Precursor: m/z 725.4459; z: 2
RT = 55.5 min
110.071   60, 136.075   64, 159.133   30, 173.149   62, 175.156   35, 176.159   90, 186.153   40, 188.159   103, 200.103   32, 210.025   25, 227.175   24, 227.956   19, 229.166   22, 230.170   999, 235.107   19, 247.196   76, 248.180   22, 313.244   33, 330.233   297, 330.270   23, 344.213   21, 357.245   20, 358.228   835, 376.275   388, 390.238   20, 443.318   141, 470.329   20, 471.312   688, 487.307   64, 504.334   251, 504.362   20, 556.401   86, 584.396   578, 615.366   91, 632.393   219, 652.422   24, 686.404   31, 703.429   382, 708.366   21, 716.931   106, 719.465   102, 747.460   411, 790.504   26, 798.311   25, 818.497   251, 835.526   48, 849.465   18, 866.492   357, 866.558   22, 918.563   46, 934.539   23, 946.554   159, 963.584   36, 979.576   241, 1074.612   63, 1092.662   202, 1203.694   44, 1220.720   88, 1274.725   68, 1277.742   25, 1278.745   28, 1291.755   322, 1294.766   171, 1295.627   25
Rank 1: (+229.16)-QLLYAQQK(+229.16)
Match probability: 99%
Other possibilities: none
Chemical formula: C61[13C]8H114N14[15N]2O17
Explained intensity: 81%
Bonds covered: 7 of 7
Source protein: Ciz1 zinc finger protein, isoform A (Ciz1, Q9VT61)
Position in protein: 240-247
Observed mass: 1448.877 Da
Residues the ladder does not order: none
Peaks accounted for:
136.08 → immonium Y
200.10 → int. AQ
227.18 → int. LL
230.17 → tag ion
235.11 → int. YA
330.23 → a1
358.23 → b1
376.28 → y1
390.24 → int. LLY
443.32 → a2
471.31 → b2
487.31 → y2-17
504.33 → y2
556.40 → a3
584.40 → b3
615.37 → y3-17
632.39 → y3
686.40 → y4-17
703.43 → y4
716.93 → precursor-17^2
719.47 → a4
747.46 → b4
790.50 → a5
818.50 → b5
849.47 → y5-17
866.49 → y5
918.56 → a6
946.55 → b6
979.58 → y6
1074.61 → b7
1092.66 → y7

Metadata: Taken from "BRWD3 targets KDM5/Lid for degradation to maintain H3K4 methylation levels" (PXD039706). The sample under study is from Drosophila melanogaster. Conditions of this sample: material: embryos; time: 18-24 h after egg laying; extract: anti-HA immunoprecipitation; mixed conditions: BRWD3-HA IP and Oregon-R control IP, 3 replicates each. The peptides result from digestion with trypsin. Tandem mass spectra were obtained on Orbitrap Fusion by means of HCD fragmentation.